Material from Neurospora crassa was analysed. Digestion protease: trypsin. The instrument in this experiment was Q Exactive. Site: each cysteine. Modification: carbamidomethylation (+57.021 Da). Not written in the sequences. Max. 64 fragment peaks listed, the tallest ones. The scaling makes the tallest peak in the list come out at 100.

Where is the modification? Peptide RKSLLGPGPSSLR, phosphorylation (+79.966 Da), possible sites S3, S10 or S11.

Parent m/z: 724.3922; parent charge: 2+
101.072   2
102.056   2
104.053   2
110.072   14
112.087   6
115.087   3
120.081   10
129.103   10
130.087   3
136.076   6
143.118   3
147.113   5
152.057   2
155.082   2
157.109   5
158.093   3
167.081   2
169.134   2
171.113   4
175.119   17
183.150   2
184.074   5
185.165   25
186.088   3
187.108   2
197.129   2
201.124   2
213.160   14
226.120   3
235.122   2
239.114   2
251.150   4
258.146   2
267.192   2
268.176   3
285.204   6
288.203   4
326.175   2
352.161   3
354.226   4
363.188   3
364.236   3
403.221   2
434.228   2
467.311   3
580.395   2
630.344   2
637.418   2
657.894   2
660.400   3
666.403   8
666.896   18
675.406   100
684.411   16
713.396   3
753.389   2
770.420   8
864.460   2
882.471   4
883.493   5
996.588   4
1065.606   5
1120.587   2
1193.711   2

The site is S3, that is, RKS(ph)LLGPGPSSLR. Supporting ion data: y(8) at 770.420, y(9) at 883.493 and y(10) at 996.588. Fit: S3, not S10. ion(s): y(8) at 770.420, y(9) at 883.493 and y(10) at 996.588 | fits: S3 | does not fit: S11.

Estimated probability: 0.99
What each peak is: y(1) (175.12); y(2) (288.20); y(7) (713.40); y(8) (770.42); y(9) (883.49); y(10) (996.59); b(2) (285.20); y(1)-18 (157.11); y(1)-17 (158.09); y(8)-17 (753.39); y(11)-98 (1065.61); y(12)-98 (1193.71); b(2)-18 (267.19); b(2)-17 (268.18); b(3)-98 (354.23); b(4)-98 (467.31); b(5)-98 (580.40); b(6)-98 (637.42); prec-98^2 (675.41); int(LG-28) (143.12); int(GP) (155.08); int(LG) (171.11); int(SL) (201.12); imm. R-17 (112.09)